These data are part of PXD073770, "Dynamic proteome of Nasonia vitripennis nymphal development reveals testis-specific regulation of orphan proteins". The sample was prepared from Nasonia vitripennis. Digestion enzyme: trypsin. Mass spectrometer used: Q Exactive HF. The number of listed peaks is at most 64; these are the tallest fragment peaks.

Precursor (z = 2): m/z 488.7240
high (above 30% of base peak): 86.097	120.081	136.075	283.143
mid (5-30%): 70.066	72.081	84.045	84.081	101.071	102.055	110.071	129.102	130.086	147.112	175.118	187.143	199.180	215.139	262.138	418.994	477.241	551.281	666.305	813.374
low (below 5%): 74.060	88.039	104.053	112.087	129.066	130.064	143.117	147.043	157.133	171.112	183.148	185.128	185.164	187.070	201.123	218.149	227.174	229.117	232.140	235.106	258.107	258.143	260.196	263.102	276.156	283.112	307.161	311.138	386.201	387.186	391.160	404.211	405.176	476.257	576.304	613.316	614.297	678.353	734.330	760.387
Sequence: YFDFQEK 99%
Modifications: none; Formula: C47H61N9O14; Calculated mass: 975.4338 Da; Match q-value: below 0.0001
Peak annotations: 136.075 Imm-Y | 120.081 Imm-F | 283.143 a2 | 129.102 y1-H2O | 666.305 y5 | 147.112 y1 | 84.081 Imm-K-NH3 | 101.071 Imm-Q | 813.374 y6 | 551.281 y4 | 130.086 y1-NH3 | 84.045 Imm-E-H2O | 102.055 Imm-E | 258.143 y2-H2O | 263.102 internal FD | 391.160 internal DFQ | 387.186 y3-NH3 | 276.156 y2 | 311.138 b2 | 404.211 y3 | 258.107 internal QE | 235.106 internal FD-CO | 386.201 y3-H2O | 88.039 Imm-D | 405.176 internal FQE